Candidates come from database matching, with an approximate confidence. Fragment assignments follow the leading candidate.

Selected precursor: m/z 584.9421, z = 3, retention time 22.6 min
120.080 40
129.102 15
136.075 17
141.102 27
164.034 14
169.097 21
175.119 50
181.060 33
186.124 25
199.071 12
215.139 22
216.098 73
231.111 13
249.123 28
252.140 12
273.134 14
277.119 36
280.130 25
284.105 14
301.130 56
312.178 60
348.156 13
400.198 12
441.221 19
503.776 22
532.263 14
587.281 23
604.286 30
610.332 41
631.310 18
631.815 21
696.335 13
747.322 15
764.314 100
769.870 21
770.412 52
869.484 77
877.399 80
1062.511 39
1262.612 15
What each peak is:
175.119 → y1
312.178 → y2
441.221 → y3
604.286 → y4
764.314 → y5
877.399 → y6
1062.511 → y7
631.310 → y9^2
216.098 → b2
587.281 → y8-17^2
199.071 → b2-17
249.123 → internal FE-28
277.119 → internal FE
348.156 → internal FEA
120.080 → imm(F)
136.075 → imm(Y)
631.815 → y9^2 M+1
Candidate peptides:
- SQFEAQK(cam)IC(cam)YEHR: 90%
Modifications: carbamidomethylation on K7 and carbamidomethylation on C9
Precursor error: -0.3 ppm
Intensity explained: 53%
Backbone bonds with an ion: 9 of 12
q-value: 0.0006
Source protein: Isocitrate dehydrogenase [NADP] cytoplasmic (Idh1, O88844)
Residues: 237-249
Taxon: Mus musculus
Precursor neutral mass: 1751.804 Da

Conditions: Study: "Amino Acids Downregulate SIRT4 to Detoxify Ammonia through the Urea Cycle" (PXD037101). The biological material was derived from Mus musculus. Sample conditions: material: liver; extract: carbamyl-lysine peptide immunoenrichment. Protein digestion was performed with trypsin. Setup: Orbitrap Fusion Lumos, HCD.